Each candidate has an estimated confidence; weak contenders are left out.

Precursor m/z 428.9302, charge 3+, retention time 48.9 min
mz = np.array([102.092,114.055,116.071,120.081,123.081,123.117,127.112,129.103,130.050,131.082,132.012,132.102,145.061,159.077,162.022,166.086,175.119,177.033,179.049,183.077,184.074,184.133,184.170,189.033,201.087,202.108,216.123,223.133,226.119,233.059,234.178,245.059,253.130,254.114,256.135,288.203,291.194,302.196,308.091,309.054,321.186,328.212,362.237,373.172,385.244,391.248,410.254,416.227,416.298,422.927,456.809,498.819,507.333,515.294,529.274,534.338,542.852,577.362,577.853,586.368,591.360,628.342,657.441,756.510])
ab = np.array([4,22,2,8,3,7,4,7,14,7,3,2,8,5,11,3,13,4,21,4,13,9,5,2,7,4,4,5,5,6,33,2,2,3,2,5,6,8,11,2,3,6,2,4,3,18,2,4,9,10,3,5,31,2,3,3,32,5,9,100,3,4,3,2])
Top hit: [Acetyl]-ASATRVIQKLR - secure
Modifications: acetylation on the N-terminus | Elemental formula: C55H101N19O16 | Theoretical neutral mass: 1283.7674 Da | Mass error: +1.1 ppm | Bonds covered: 9 of 10 | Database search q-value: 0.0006 | Species: Mus musculus | Order not fixed by the main ion series: I7-Q8
Explained peaks:
b1	114.055
int(SA-CO)	131.082
int(SA)	159.077
y1	175.119
b2-H2O	183.077
b2	201.087
b3-H2O	254.114
b5-H2O++	256.135
y2	288.203
y9+++	362.237
b4	373.172
y10+++	391.248
int(SATR)	416.227
y3	416.298
precursor-H2O+++	422.927
y7++	456.809
y8-NH3++	498.819
y8++	507.333
b5	529.274
y9-NH3++	534.338
y9++	542.852
y10-H2O++	577.362
y10-NH3++	577.853
y10++	586.368
b6	628.342
y5	657.441
y6	756.510

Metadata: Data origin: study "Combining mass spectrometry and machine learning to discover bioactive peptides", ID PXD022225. Sample from Mus musculus. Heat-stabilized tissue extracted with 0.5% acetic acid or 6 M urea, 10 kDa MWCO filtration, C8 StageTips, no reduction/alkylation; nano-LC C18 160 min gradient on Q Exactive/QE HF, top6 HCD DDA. A protease was not used on the sample before the peptides were measured. Ions fragmented via HCD.